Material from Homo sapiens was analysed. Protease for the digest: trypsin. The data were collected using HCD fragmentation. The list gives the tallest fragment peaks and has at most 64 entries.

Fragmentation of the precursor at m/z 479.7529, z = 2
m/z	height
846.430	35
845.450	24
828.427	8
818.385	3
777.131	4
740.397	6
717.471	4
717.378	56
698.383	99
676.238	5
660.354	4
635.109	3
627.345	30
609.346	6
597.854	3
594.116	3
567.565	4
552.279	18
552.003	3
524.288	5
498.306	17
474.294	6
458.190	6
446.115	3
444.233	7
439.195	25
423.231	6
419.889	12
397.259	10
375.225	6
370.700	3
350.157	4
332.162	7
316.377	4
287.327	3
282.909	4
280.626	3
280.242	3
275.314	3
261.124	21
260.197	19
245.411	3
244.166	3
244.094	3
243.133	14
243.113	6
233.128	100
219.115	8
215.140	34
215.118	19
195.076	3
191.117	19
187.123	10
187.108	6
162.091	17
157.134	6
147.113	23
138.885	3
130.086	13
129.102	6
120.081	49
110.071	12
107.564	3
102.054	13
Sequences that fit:
- (+42.01)-AFAETHIK - high
PTMs: acetylation on the N-terminus | Formula: C44H67N11O13 | Error: -0.8 ppm | Cleavages seen: 7 of 7 | Measured neutral mass: 957.491 Da | Order taken from the database: none
Fragment annotation: 147.113 -> y1 | 260.197 -> y2 | 397.259 -> y3 | 498.306 -> y4 | 627.345 -> y5 | 698.383 -> y6 | 845.450 -> y7 | 423.231 -> y7^2+ | 261.124 -> b2 | 332.162 -> b3 | 350.157 -> b6^2+ | 129.102 -> y1-H2O | 130.086 -> y1-NH3 | 609.346 -> y5-H2O | 828.427 -> y7-NH3 | 243.113 -> b2-H2O | 233.128 -> a2 | 191.117 -> FA-CO internal | 219.115 -> FA internal | 439.195 -> AETH internal | 102.054 -> immonium E | 110.071 -> immonium H | 120.081 -> immonium F